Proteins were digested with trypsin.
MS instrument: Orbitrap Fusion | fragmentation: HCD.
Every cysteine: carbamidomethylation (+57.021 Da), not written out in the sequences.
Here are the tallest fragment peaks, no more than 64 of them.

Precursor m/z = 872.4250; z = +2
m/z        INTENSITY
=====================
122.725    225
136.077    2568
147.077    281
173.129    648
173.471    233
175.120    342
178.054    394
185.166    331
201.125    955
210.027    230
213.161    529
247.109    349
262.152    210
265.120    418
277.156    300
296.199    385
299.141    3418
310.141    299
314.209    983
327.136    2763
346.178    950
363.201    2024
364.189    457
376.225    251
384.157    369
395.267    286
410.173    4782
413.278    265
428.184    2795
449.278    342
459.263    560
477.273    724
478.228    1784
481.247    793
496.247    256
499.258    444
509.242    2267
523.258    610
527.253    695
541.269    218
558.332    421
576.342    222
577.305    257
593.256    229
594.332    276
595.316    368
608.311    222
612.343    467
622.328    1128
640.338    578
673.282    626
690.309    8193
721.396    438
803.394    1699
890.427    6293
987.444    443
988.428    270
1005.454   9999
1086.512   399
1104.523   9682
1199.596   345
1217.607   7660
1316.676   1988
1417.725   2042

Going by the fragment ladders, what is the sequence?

Precursor at m/z 872.4250 and 2+, hence neutral mass 1742.835 Da.

y series, read from the C-terminus, beginning at water plus a proton (19.018):
y1 175.120: +156.102 = R
y2 262.152: +87.032 = S
y3 363.201: +101.049 = T
y4 478.228: +115.027 = D
y5 593.256: +115.028 = D
y6 690.309: +97.053 = P
y7 803.394: +113.085 = L/I
y8 890.427: +87.033 = S
y9 1005.454: +115.027 = D
y10 1104.523: +99.069 = V
y11 1217.607: +113.084 = L/I
y12 1316.676: +99.069 = V
y13 1417.725: +101.049 = T
Delta mass, final y ion to intact peptide (MH+): 326.12 = perhaps Y + Y

b series, read from the N-terminus, starting from a proton (1.007):
b2 327.136: +326.129 = perhaps Y + Y
b3 428.184: +101.048 = T
b4 527.253: +99.069 = V
b5 640.338: +113.085 = L/I

These singly charged ions give only part of the sequence: <gap 326.129>TVLVDSLPDDTSR. Any L could be I.

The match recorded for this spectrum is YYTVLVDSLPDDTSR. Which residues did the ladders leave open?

326.129: YY, 326.127 by calculation
Total: 1742.836 Da calculated, 1742.835 Da from the precursor.

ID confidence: 0.99
What each peak is: imm Y = 136.08, internal TV-28 = 173.13, y1 = 175.12, internal VL-28 = 185.17, internal TV = 201.13, internal VL = 213.16, internal YT-18 = 247.11, y2 = 262.15, internal YT = 265.12, internal TVL-18 = 296.20, a2 = 299.14, internal TVL = 314.21, b2 = 327.14, y3-17 = 346.18, y3 = 363.20, internal YTV = 364.19, b3-18 = 410.17, internal TVLV = 413.28, b3 = 428.18, internal YTVL = 477.27, y4 = 478.23, a4 = 499.26, b4-18 = 509.24, b4 = 527.25, y5 = 593.26, a5 = 612.34, b5-18 = 622.33, b5 = 640.34, y6-17 = 673.28, y6 = 690.31, b6-18 = 721.40, y7 = 803.39, y8 = 890.43, y9-18 = 987.44, y9-17 = 988.43, y9 = 1005.45, y10-18 = 1086.51, y10 = 1104.52, y11-18 = 1199.60, y11 = 1217.61, y12 = 1316.68, y13 = 1417.73